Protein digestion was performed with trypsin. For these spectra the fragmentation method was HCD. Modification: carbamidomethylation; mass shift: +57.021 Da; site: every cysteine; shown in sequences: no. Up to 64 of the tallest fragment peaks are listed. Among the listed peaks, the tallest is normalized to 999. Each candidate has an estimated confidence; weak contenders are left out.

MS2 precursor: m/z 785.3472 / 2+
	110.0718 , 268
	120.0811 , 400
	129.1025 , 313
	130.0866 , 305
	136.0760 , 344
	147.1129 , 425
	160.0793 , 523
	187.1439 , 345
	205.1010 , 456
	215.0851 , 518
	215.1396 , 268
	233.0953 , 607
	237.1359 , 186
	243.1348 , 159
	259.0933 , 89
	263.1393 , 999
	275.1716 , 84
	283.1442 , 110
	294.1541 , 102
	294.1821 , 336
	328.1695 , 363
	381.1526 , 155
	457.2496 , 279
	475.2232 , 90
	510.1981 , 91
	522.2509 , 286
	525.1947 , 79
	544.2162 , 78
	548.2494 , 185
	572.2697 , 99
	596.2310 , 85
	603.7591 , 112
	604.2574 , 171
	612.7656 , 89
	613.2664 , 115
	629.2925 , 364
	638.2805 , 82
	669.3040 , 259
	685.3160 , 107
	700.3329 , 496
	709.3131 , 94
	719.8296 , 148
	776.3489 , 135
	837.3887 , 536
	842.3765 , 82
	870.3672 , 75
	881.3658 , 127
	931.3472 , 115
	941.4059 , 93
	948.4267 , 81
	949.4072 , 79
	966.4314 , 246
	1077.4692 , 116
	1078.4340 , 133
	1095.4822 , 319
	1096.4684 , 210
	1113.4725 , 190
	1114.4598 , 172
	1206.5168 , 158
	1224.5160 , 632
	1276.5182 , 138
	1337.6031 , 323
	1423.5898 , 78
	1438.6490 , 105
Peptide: MTIEEEHAGDYFK (0.99)
PTMs: none | Calculated monoisotopic mass: 1568.6817 Da | Share of listed intensity explained: 75% | Backbone bonds with an ion: 12 of 12 | Residues the ladder does not order: none
Peak identities: y10 1224.5160 | b2 233.0953 | y7 837.3887 | b2-H2O 215.0851 | y6 700.3329 | a2 205.1010 | y1 147.1129 | imm(F) 120.0811 | y5 629.2925 | b3-H2O 328.1695 | int. TI-CO 187.1439 | imm(Y) 136.0760 | y2 294.1821 | y11 1337.6031 | y9 1095.4822 | y1-H2O 129.1025 | y1-NH3 130.0866 | y3 457.2496 | imm(H) 110.0718 | int. TI 215.1396 | y11^2+ 669.3040 | y8 966.4314 | y9^2+ 548.2494 | b5 604.2574 | int. IE 243.1348 | y10-H2O 1206.5168 | int. HAGD 381.1526 | y12^2+ 719.8296 | b11 1276.5182 | p-H2O^2+ 776.3489 | y9-NH3 1078.4340 | y9-H2O 1077.4692 | y10^2+ isotope 613.2664 | y10-H2O^2+ 603.7591 | y12 1438.6490 | y4 572.2697 | b8 941.4059 | b4 475.2232 | y10^2+ 612.7656 | int. EE 259.0933 | a7 842.3765 | y8-H2O 948.4267 | int. EEEH 525.1947 | y8-NH3 949.4072 | b12 1423.5898 | b7 870.3672